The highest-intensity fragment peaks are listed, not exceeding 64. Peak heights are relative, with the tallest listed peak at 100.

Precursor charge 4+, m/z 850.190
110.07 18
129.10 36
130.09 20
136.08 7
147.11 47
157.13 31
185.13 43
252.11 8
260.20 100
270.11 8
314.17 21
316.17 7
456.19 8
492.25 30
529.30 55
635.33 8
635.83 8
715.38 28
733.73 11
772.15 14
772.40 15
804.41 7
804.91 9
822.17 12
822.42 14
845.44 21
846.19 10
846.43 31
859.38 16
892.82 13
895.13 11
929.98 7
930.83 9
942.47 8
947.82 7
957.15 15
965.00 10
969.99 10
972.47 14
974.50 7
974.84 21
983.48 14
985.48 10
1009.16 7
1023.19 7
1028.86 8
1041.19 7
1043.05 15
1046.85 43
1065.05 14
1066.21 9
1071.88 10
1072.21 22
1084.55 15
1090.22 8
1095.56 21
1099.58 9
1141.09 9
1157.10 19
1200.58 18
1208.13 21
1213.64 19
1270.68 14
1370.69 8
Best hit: IAEYMNHLIDIGVAGFRLDASKHMWPGDIK (uncertain, 50%); or IAEYMNHLIDIGVAGFRIDASKHMWPGDIK (uncertain, 50%)
Neutral mass: 3396.731 Da
Explained peaks, taking the likeliest candidate: 147.11 y1; 260.20 y2; 529.30 y5; 715.38 y6; 846.43 y7; 983.48 y8; 492.25 y8(2+); 635.33 y11(2+); 965.00 y17(2+); 1043.05 y19(2+); 1099.58 y20(2+); 1157.10 y21(2+); 1213.64 y22(2+); 892.82 y24(3+); 930.83 y25(3+); 974.50 y26(3+); 1028.86 y27(3+); 1071.88 y28(3+); 1095.56 y29(3+); 185.13 b2; 314.17 b3; 859.38 b7; 972.47 b8; 1200.58 b10; 1370.69 b12; 1065.05 b19(2+); 1208.13 b22(2+); 895.13 b24(3+); 957.15 b25(3+); 1046.85 b28(3+); 1084.55 b29(3+); 129.10 y1-H2O; 130.09 y1-NH3; 157.13 a2; 252.11 NH internal; 270.11 PGD internal; 456.19 WPGD internal; 110.07 Imm-H; 136.08 Imm-Y; 635.83 y11(2+) 13C; 974.84 y26(3+) 13C; 1072.21 y28(3+) 13C

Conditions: The material is from Homo sapiens. Experimental condition: material: saliva; clinical group: healthy. The proteins underwent trypsin digestion. The technique used to fragment the peptides was HCD.